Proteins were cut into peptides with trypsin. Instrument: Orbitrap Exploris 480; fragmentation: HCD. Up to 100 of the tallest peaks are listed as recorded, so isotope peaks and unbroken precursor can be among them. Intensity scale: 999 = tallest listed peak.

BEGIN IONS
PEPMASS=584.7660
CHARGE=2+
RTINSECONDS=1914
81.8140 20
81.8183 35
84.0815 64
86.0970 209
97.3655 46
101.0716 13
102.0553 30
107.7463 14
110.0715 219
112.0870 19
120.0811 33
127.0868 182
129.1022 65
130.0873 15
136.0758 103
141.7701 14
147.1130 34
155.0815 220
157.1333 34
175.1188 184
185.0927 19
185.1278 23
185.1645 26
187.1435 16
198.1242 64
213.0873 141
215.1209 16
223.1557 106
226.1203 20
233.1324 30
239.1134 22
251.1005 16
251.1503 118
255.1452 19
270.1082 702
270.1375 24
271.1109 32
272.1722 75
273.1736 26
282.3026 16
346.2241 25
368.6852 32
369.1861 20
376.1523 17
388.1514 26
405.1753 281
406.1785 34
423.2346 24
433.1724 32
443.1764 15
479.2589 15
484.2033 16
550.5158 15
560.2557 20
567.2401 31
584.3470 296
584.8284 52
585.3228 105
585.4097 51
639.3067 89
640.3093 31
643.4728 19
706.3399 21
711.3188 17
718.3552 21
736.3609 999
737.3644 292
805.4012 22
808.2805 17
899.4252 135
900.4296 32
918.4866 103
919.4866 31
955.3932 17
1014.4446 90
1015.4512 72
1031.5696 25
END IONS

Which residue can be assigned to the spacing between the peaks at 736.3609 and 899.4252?
The gap amounts to 163.0643; the matching residue is tyrosine (Y) at residue mass 163.0633.

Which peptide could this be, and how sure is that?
{"GPDYPSETFR": "firm"}

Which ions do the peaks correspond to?
y1 (175.1188), y3 (423.2346), y5 (639.3067), y6 (736.3609), y6++ (368.6852), y7 (899.4252), y8 (1014.4446), b2 (155.0815), b3 (270.1082), b4 (433.1724), y6-H2O (718.3552), a2 (127.0868), a4 (405.1753), int PS (185.0927), int PD (213.0873), int PDY (376.1523), immonium E (102.0553), immonium R-NH3 (112.0870), immonium F (120.0811), immonium Y (136.0758), b3 isotope (271.1109), y6++ isotope (369.1861), a4 isotope (406.1785), y5 isotope (640.3093), y6 isotope (737.3644), y7 isotope (900.4296), y8 isotope (1015.4512)

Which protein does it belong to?
site-specific DNA-methyltransferase (adenine-specific) (Pden_1525, A1B281), residues 1234 to 1243.

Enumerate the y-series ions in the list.
y1, y3, y5, y6, y7 and y8.

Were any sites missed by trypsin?
None were missed.

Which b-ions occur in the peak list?
b2, b3 and b4.